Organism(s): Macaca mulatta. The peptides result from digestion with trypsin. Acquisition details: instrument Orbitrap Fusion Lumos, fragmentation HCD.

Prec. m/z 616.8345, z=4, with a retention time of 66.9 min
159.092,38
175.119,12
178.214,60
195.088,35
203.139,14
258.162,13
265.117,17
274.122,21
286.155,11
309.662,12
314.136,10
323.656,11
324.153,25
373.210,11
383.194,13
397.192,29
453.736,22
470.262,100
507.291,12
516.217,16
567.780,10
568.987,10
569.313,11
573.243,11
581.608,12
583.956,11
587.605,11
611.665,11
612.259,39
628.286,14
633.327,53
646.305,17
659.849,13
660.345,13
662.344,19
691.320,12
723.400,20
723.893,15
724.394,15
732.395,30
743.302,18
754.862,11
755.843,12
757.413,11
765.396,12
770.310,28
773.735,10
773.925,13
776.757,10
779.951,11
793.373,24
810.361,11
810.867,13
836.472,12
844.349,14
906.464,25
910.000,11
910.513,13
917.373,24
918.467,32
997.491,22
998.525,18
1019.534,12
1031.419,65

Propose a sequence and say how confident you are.
HGHQSVFLIKGDKVWVYPPEK
Conf.: 0.99

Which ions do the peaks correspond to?
159.092: imm(W)
195.088: b2+
258.162: internal-VW-CO
265.117: b5-H2O++
274.122: b5++
286.155: internal-VW
314.136: b3-H2O+
323.656: b6++
324.153: internal-PPE
373.210: y3+
397.192: b7++
453.736: b8++
470.262: y4+
628.286: b6-H2O+
633.327: y5+
646.305: b6+
660.345: b12++
723.400: y12++
724.394: b13++
732.395: y6+
757.413: y19+++
773.925: b14++
793.373: b7+
836.472: y14++
906.464: b8+
910.000: y15++
918.467: y7+
1019.534: b9+

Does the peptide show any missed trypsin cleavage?
2: after K10 and K13.

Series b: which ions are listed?
b2, b5, b6, b7, b8, b9, b12, b13 and b14.